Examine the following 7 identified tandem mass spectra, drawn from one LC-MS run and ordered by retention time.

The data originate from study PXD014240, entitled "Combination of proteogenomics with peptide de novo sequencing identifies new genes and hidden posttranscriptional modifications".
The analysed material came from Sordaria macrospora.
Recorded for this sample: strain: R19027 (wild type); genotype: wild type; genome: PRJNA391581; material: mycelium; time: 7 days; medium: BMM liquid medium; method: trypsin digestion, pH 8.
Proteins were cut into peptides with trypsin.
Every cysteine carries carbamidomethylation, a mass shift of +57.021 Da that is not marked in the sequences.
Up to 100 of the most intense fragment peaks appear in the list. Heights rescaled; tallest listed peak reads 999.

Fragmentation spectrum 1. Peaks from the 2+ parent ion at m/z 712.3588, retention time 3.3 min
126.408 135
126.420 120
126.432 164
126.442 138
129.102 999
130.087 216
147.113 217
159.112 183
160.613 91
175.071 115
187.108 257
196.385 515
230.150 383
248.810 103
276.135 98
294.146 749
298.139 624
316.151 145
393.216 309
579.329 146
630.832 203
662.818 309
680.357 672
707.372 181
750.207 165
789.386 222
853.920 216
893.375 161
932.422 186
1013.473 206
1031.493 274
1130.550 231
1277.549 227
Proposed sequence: VSEGTDKQSVVM(+15.99)K [0.99]
Theoretical neutral mass: 1422.7024 Da
Species: Sordaria macrospora
Precursor neutral mass: 1422.703 Da
Peak labels: y1-H2O = 129.102; y1-NH3 = 130.087; y1 = 147.113; a2 = 159.112; b2 = 187.108; y2-CH4SO = 230.150; y2-H2O = 276.135; y2 = 294.146; b3-H2O = 298.139; b3 = 316.151; y3 = 393.216; y12^2+ = 662.818; p-CH4SO^2+ = 680.357; y6 = 707.372; b9 = 932.422; b10-H2O = 1013.473; b10 = 1031.493; b11 = 1130.550

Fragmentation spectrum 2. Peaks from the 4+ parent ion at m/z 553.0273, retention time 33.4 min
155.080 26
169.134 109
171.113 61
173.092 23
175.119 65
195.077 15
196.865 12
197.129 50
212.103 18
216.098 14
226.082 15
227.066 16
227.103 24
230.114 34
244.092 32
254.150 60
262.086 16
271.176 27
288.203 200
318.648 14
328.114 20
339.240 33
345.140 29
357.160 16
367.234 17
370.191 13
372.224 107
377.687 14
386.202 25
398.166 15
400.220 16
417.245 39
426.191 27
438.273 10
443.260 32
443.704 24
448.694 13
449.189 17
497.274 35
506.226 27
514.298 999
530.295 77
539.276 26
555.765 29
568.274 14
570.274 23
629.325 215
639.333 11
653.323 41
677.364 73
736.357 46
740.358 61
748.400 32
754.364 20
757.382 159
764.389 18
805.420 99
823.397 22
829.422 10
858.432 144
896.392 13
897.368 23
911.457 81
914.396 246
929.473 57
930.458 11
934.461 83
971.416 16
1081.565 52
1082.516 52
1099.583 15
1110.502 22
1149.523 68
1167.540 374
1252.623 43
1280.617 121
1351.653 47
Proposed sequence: KCHLNTCPVGIATQDPELR [0.99]
Theoretical neutral mass: 2208.0780 Da
Species: Sordaria macrospora
Precursor neutral mass: 2208.080 Da
Peak labels: AT-H2O internal = 155.080; PV-CO internal = 169.134; GI internal = 171.113; AT internal = 173.092; y1 = 175.119; PV internal = 197.129; TQ-H2O internal = 212.103; NT internal = 216.098; PE internal = 227.103; TQ internal = 230.114; QD internal = 244.092; PVG internal = 254.150; TC internal = 262.086; y2-NH3 = 271.176; y2 = 288.203; b5-NH3^2+ = 318.648; TQD internal = 345.140; CPV internal = 357.160; PVGI internal = 367.234; y6-H2O^2+ = 370.191; b6^2+ = 377.687; y3-NH3 = 400.220; y3 = 417.245; b3 = 426.191; PVGIA internal = 438.273; b7-H2O^2+ = 448.694; b7-NH3^2+ = 449.189; y4-NH3 = 497.274; b8^2+ = 506.226; y4 = 514.298; b4 = 539.276; b9^2+ = 555.765; y5 = 629.325; b5 = 653.323; b6-H2O = 736.357; y6-NH3 = 740.358; b6 = 754.364; y6 = 757.382; y7 = 858.432; b7-H2O = 896.392; b7-NH3 = 897.368; y8-H2O = 911.457; b7 = 914.396; y8 = 929.473; y10-H2O = 1081.565; y10 = 1099.583; b10-H2O = 1149.523; b10 = 1167.540; a11 = 1252.623; b11 = 1280.617; b12 = 1351.653

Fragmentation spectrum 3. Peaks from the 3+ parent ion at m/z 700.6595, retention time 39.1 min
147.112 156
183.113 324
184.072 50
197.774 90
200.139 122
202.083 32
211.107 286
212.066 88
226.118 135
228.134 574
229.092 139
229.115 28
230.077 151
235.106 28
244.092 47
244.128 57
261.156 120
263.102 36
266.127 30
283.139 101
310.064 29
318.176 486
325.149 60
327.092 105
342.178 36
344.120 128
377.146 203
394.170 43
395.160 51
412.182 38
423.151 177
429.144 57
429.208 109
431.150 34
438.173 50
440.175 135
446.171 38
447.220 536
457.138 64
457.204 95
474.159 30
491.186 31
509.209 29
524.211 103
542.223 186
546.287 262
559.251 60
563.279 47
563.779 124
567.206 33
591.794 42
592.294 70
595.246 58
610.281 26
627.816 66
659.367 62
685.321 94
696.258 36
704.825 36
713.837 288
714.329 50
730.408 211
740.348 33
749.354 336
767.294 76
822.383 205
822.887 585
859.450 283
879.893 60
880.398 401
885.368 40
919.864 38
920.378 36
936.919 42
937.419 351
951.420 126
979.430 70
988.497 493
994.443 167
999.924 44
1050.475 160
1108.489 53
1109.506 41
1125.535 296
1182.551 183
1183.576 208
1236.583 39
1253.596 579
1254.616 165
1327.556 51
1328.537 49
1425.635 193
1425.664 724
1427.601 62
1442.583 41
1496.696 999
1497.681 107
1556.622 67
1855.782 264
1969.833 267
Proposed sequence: LNNDFAGDAGHEEALVEGNK [0.99]
Theoretical neutral mass: 2098.9556 Da
Species: Sordaria macrospora
Precursor neutral mass: 2098.957 Da
Peak labels: y1 = 147.112; a2 = 200.139; ND-CO internal = 202.083; b2-NH3 = 211.107; b2 = 228.134; NN internal = 229.092; ND internal = 230.077; DF-CO internal = 235.106; AGD internal = 244.092; y2-NH3 = 244.128; y2 = 261.156; DF internal = 263.102; y3 = 318.176; b3-NH3 = 325.149; b3 = 342.178; NND internal = 344.120; NDF internal = 377.146; y4-H2O = 429.208; b4-NH3 = 440.175; y4 = 447.220; b4 = 457.204; NNDF internal = 491.186; y5 = 546.287; y10^2+ = 563.279; y11^2+ = 591.794; y6 = 659.367; y14-NH3^2+ = 704.825; b7-H2O = 714.329; y7 = 730.408; y15-NH3^2+ = 740.348; y16^2+ = 822.383; y8 = 859.450; y17^2+ = 879.893; y18^2+ = 936.919; y9 = 988.497; y10 = 1125.535; y12-NH3 = 1236.583; y12 = 1253.596; y14 = 1425.664; y15 = 1496.696; y18-NH3 = 1855.782; y19-NH3 = 1969.833

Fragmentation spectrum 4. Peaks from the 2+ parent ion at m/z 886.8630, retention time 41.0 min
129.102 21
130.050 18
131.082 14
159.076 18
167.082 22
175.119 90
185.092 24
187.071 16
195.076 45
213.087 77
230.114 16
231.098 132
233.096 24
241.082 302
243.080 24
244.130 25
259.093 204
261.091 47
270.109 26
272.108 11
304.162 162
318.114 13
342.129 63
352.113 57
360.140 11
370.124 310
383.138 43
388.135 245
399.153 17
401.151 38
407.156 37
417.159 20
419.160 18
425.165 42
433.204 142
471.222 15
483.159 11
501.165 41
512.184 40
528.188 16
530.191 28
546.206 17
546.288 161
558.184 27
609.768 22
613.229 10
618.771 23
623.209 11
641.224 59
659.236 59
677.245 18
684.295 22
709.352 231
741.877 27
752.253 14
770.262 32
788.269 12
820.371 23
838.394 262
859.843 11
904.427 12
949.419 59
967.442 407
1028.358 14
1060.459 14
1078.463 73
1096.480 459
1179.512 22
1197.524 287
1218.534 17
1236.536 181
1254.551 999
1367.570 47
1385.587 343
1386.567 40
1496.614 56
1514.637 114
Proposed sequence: EEEMGTEEEYLEER [0.99]
Theoretical neutral mass: 1771.7094 Da
Species: Sordaria macrospora
Precursor neutral mass: 1771.711 Da
Peak labels: GT-CO internal = 131.082; GT internal = 159.076; y1 = 175.119; a2 = 231.098; EM-CO internal = 233.096; b2-H2O = 241.082; EM-H2O internal = 243.080; b2 = 259.093; EM internal = 261.091; y2 = 304.162; EMG internal = 318.114; a3 = 360.140; b3-H2O = 370.124; b3 = 388.135; GTEE internal = 417.159; EMGT internal = 419.160; y3 = 433.204; b4-H2O = 501.165; y4 = 546.288; b5-H2O = 558.184; y10-H2O^2+ = 618.771; b6-H2O = 659.236; b6 = 677.245; y11-H2O^2+ = 684.295; y5 = 709.352; b7-H2O = 788.269; y6 = 838.394; y7-H2O = 949.419; y7 = 967.442; y8-H2O = 1078.463; y8 = 1096.480; y9-H2O = 1179.512; y9 = 1197.524; y10-H2O = 1236.536; y10 = 1254.551; y11-H2O = 1367.570; y11 = 1385.587; y12-H2O = 1496.614; y12 = 1514.637

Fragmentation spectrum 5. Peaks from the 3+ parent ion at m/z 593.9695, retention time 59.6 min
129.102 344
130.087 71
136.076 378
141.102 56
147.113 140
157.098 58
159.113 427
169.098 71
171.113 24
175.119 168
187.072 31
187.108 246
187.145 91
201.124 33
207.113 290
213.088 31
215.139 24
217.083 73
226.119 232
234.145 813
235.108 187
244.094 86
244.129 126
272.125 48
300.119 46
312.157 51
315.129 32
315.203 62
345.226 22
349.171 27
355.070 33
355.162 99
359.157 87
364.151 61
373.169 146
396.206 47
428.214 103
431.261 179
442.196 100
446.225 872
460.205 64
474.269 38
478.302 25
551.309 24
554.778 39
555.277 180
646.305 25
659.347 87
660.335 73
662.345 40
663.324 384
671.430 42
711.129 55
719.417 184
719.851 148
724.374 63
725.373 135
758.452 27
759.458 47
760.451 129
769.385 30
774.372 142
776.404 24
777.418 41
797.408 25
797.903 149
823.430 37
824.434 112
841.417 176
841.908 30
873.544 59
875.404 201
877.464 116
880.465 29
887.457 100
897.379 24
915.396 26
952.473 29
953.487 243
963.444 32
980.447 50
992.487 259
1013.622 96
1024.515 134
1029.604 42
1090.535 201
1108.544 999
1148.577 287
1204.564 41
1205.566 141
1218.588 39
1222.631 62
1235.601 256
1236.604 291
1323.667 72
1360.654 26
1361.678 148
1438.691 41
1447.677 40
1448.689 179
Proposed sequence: VSGVDTIPFRFDPDSK [0.90]
Theoretical neutral mass: 1778.8839 Da
Species: Sordaria macrospora
Precursor neutral mass: 1778.887 Da
Peak labels: y1-H2O = 129.102; y1-NH3 = 130.087; y1 = 147.113; a2 = 159.113; b2-H2O = 169.098; b2 = 187.108; b3-H2O = 226.119; y2 = 234.145; b3 = 244.129; y5-H2O^2+ = 272.125; PDS internal = 300.119; y3 = 349.171; SGVD internal = 359.157; GVDT internal = 373.169; y4-H2O = 428.214; y4 = 446.225; y9^2+ = 554.778; PFRFD internal = 663.324; y14^2+ = 797.408; y9-H2O = 1090.535; y9 = 1108.544

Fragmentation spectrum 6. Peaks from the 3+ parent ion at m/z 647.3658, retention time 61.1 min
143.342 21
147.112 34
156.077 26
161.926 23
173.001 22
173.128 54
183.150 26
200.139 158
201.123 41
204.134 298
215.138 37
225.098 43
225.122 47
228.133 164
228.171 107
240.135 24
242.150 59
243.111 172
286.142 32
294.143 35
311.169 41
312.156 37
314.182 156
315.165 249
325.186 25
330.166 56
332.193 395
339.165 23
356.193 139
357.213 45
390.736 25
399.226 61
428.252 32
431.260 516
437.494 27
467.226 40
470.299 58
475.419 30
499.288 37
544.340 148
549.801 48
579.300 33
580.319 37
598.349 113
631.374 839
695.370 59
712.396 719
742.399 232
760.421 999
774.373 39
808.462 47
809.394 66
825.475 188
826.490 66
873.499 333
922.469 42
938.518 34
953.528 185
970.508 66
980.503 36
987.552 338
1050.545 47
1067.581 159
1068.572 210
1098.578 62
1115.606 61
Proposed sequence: VKELGANIQNLESIVQGK [0.99]
Theoretical neutral mass: 1939.0738 Da
Species: Sordaria macrospora
Precursor neutral mass: 1939.076 Da
Peak labels: y1 = 147.112; SI-CO internal = 173.128; NI-CO internal = 200.139; SI internal = 201.123; y2 = 204.134; NI internal = 228.133; b2 = 228.171; IQ internal = 242.150; LES-H2O internal = 312.156; y3-H2O = 314.182; y3-NH3 = 315.165; LES internal = 330.166; y3 = 332.193; NIQ internal = 356.193; b3 = 357.213; y8-H2O^2+ = 428.252; y4 = 431.260; b4 = 470.299; y5 = 544.340; y10-NH3^2+ = 549.801; b6 = 598.349; y6 = 631.374; b7-NH3 = 695.370; b7 = 712.396; y7-H2O = 742.399; y7 = 760.421; b8-NH3 = 808.462; b8 = 825.475; y8 = 873.499; b9 = 953.528; y9-NH3 = 970.508; y9 = 987.552; b10-NH3 = 1050.545; b10 = 1067.581; y10-NH3 = 1098.578; y10 = 1115.606

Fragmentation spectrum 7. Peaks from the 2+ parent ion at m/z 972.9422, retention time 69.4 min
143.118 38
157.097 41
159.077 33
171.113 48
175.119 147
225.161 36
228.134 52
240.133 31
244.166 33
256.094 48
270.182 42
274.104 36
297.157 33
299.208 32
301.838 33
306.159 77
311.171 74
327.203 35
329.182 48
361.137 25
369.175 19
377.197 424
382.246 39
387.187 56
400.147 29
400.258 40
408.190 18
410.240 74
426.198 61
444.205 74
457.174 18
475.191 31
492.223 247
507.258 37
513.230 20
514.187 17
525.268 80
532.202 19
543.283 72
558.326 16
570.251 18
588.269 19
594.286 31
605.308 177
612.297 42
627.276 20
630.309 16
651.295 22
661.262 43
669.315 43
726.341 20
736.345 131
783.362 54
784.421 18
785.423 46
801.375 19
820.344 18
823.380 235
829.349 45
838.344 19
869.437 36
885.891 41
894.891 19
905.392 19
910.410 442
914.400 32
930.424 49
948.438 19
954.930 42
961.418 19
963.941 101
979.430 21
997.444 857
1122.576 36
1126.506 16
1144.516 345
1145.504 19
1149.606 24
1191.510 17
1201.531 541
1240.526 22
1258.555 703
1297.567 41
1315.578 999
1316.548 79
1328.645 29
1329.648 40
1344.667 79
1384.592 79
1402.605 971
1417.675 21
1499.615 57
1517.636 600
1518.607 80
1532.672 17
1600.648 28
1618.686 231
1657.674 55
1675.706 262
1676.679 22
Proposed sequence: VGLGTDSGGGFSSSMLDAMR [0.99]
Theoretical neutral mass: 1943.8717 Da
Species: Sordaria macrospora
Precursor neutral mass: 1943.870 Da
Peak labels: GL-CO internal = 143.118; b2 = 157.097; GT internal = 159.077; GL internal = 171.113; y1 = 175.119; GLG internal = 228.134; GTD-H2O internal = 256.094; b3 = 270.182; GTD internal = 274.104; a4 = 299.208; y2 = 306.159; b4 = 327.203; GLGT internal = 329.182; GTDS internal = 361.137; y3 = 377.197; LGTD internal = 387.187; b5-H2O = 410.240; y4 = 492.223; b6-H2O = 525.268; b6 = 543.283; y5 = 605.308; b7-H2O = 612.297; b7 = 630.309; b8-H2O = 669.315; b9-H2O = 726.341; y6 = 736.345; b10-H2O = 783.362; b10 = 801.375; y7 = 823.380; y17-H2O^2+ = 829.349; y18-H2O^2+ = 885.891; y18^2+ = 894.891; y8 = 910.410; y19-H2O^2+ = 914.400; b11-H2O = 930.424; b11 = 948.438; p-H2O^2+ = 963.941; y9-H2O = 979.430; y9 = 997.444; y10-H2O = 1126.506; y10 = 1144.516; y11 = 1201.531; y12 = 1258.555; y13-H2O = 1297.567; y13 = 1315.578; y14-H2O = 1384.592; y14 = 1402.605; y15-H2O = 1499.615; y15 = 1517.636; y16 = 1618.686; y17 = 1675.706